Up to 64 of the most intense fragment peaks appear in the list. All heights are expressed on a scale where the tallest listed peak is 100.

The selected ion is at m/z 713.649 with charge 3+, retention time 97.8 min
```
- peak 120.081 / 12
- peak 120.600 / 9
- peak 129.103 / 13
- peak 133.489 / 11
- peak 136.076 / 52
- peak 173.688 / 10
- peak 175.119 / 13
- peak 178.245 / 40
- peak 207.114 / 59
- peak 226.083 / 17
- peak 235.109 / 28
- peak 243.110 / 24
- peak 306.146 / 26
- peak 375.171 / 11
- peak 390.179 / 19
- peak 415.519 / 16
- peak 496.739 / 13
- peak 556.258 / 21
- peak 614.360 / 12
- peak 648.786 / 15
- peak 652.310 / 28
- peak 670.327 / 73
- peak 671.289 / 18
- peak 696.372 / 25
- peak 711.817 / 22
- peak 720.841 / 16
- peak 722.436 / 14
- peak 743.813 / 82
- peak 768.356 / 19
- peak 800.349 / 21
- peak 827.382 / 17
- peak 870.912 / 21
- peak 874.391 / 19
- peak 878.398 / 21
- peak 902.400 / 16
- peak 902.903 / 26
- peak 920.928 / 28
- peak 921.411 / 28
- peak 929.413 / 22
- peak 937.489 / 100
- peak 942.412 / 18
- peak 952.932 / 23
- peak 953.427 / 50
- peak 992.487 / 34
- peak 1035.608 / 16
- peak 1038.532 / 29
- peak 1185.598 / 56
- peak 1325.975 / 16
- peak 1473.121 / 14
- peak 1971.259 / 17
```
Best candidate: AYTGFIGDEDKDGVDM(ox)AYR
Confidence in the match: confident
Modified residues: oxidation on M16 | Chemical formula: C92H135N23O34S | Explained intensity: 44% | Bond coverage: 9 of 18 | Protein: Alanine--tRNA ligase, cytoplasmic (aars-2, O01541) | Order not shown by the fragments: A1-Y2, G4-F5, G7-K11, G13-V14, M16-Y18
Annotated peaks:
```
- peak 120.081 / 12 = imm F
- peak 120.600 / 9 = ?
- peak 129.103 / 13 = ?
- peak 133.489 / 11 = ?
- peak 136.076 / 52 = imm Y
- peak 173.688 / 10 = ?
- peak 175.119 / 13 = y1
- peak 178.245 / 40 = ?
- peak 207.114 / 59 = a2
- peak 226.083 / 17 = ?
- peak 235.109 / 28 = b2
- peak 243.110 / 24 = ?
- peak 306.146 / 26 = int(TGF)
- peak 375.171 / 11 = b4-H2O
- peak 390.179 / 19 = ?
- peak 415.519 / 16 = ?
- peak 496.739 / 13 = ?
- peak 556.258 / 21 = y4
- peak 614.360 / 12 = ?
- peak 648.786 / 15 = y11-H2O++
- peak 652.310 / 28 = ?
- peak 670.327 / 73 = ?
- peak 671.289 / 18 = y5
- peak 696.372 / 25 = ?
- peak 711.817 / 22 = y13-CH4SO++
- peak 720.841 / 16 = ?
- peak 722.436 / 14 = ?
- peak 743.813 / 82 = y13++
- peak 768.356 / 19 = y14-CH4SO++
- peak 800.349 / 21 = y14++
- peak 827.382 / 17 = y7
- peak 870.912 / 21 = ?
- peak 874.391 / 19 = ?
- peak 878.398 / 21 = ?
- peak 902.400 / 16 = y16++
- peak 902.903 / 26 = y16++ isotope
- peak 920.928 / 28 = y17-CH4SO++
- peak 921.411 / 28 = ?
- peak 929.413 / 22 = ?
- peak 937.489 / 100 = ?
- peak 942.412 / 18 = y8
- peak 952.932 / 23 = y17++
- peak 953.427 / 50 = y17++ isotope
- peak 992.487 / 34 = ?
- peak 1035.608 / 16 = ?
- peak 1038.532 / 29 = ?
- peak 1185.598 / 56 = ?
- peak 1325.975 / 16 = ?
- peak 1473.121 / 14 = ?
- peak 1971.259 / 17 = ?
```

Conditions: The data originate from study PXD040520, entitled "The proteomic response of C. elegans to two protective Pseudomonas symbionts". The sample analysed here came from Caenorhabditis elegans. Sample details: material: whole body; genotype: wild type; treatment: Pseudomonas lurida MYb11; time: 12 h post L4 (young adult); medium: peptone-free medium plates. Enzymatic digestion was performed using trypsin. Acquired on Orbitrap Fusion Lumos with HCD.